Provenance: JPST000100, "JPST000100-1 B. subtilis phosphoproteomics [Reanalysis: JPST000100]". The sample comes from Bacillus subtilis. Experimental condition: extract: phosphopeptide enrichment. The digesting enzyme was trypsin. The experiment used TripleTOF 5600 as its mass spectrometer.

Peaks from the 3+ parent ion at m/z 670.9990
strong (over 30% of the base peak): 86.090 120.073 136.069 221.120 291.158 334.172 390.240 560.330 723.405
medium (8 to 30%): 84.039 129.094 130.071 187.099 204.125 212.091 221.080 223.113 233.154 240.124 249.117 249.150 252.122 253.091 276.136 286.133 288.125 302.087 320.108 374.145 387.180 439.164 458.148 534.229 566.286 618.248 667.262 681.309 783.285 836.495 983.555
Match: TFGAGDSYASAFIYGLVSGK (probable)
Monoisotopic mass: 2009.9735 Da; Precursor mass error: +0.9 ppm; Matched intensity: 16%; Bonds covered: 5 of 19; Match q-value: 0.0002
Fragment annotation: 390.24 y4, 560.33 y6, 618.25 b7-H2O, 723.41 y7, 836.50 y8, 983.56 y9